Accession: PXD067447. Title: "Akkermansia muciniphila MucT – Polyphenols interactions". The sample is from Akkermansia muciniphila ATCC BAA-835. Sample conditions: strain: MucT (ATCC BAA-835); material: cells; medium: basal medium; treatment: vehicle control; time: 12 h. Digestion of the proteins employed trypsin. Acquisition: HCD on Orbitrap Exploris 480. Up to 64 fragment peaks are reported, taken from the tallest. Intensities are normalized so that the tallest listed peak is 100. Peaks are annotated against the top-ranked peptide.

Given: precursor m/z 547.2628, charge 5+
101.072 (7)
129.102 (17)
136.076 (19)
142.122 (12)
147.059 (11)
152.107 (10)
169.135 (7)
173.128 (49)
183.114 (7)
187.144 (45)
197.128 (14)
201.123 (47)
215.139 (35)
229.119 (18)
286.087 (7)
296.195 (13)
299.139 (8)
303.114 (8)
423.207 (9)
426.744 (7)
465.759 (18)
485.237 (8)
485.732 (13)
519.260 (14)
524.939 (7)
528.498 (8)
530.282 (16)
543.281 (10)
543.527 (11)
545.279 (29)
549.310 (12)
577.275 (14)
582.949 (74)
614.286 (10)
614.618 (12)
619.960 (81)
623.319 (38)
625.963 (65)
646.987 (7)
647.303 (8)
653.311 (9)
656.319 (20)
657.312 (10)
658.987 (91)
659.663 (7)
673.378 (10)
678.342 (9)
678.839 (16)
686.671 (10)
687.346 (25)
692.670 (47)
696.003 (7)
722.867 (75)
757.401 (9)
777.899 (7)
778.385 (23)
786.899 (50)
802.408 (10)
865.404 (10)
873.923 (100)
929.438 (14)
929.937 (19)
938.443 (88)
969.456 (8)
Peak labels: y12 2+ 656.319, b2 201.123, b6 623.319, y1-H2O 129.102, y12-H2O 2+ 647.303, b2-H2O 183.114, a2 173.128, Imm-Q 101.072
Ranking:
1. VTPPPMPSEVEEQPGKDDSGHNEKK 0.60
Observed mass: 2731.278 Da